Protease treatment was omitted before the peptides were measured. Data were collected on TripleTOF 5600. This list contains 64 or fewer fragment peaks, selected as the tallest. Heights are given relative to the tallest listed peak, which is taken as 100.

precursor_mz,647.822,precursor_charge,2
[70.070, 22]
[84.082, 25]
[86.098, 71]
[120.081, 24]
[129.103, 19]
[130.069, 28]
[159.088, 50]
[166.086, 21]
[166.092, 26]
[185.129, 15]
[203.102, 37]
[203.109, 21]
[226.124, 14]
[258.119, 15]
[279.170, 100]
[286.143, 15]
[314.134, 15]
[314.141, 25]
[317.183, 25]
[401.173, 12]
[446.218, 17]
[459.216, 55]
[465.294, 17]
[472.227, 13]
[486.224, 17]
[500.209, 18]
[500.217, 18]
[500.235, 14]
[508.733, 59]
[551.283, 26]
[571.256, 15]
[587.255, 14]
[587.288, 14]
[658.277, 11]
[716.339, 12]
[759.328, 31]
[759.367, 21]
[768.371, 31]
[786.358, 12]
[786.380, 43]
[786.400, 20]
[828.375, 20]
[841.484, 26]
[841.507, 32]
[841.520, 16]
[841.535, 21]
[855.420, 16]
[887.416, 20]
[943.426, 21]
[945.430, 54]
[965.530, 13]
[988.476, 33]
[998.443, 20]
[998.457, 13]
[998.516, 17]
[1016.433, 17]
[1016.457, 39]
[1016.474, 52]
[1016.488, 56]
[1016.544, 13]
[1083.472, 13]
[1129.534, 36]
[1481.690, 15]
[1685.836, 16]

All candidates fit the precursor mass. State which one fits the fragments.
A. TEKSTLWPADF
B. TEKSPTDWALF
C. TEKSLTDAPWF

B

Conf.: 0.99
Peak identities: 84.08 imm K-NH3, 86.10 imm L/I, 120.08 imm F, 166.09 y1+, 203.10 a2+, 279.17 y2+, 314.13 internal PTD, 446.22 b4+, 500.22 b9-NH3++, 508.73 b9++, 759.37 b7+, 945.43 b8+, 988.48 a9+, 998.46 b9-H2O+, 1016.47 b9+, 1129.53 b10+